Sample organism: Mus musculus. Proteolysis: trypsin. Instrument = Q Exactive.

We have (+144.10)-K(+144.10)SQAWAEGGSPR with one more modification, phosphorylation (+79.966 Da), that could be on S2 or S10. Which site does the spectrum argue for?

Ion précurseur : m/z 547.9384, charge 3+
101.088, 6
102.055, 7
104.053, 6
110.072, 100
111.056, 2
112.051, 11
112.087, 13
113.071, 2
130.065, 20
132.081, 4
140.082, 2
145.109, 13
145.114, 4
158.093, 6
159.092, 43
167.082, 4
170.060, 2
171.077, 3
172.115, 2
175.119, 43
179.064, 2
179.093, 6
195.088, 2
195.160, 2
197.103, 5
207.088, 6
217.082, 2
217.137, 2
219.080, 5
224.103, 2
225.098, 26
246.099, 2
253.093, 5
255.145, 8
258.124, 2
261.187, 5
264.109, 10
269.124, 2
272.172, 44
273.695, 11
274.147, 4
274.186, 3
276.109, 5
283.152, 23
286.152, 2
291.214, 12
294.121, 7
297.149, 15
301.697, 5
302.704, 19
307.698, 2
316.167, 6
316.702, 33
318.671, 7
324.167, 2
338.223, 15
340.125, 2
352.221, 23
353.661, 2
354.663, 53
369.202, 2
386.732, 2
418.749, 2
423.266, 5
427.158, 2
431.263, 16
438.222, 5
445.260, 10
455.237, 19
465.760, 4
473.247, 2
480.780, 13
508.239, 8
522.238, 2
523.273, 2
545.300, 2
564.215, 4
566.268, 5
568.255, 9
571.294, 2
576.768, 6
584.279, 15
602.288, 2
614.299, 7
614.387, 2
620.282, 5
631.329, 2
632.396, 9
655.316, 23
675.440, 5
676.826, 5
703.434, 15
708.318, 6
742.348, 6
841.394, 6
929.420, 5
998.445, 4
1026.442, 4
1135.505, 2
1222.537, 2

Fits S10, not S2: b3++ at 316.702, b4++ at 352.221 and b4+ at 703.434. Assigned site S10: (+144.10)-K(+144.10)SQAWAEGGS(+79.97)PR.

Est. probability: 99%
Peak assignments: 175.119 = y1+ | 272.172 = y2+ | 632.396 = b3+ | 316.702 = b3++ | 703.434 = b4+ | 352.221 = b4++ | 445.260 = b5++ | 480.780 = b6++ | 545.300 = b7++ | 158.093 = y1-NH3+ | 255.145 = y2-NH3+ | 455.237 = y5-H3PO4+ | 584.279 = y6-H3PO4+ | 655.316 = y7-H3PO4+ | 841.394 = y8-H3PO4+ | 614.387 = b3-H2O+ | 307.698 = b3-H2O++ | 675.440 = a4+ | 102.055 = immonium E | 112.087 = immonium R-NH3 | 159.092 = immonium W | 145.109 = whole tag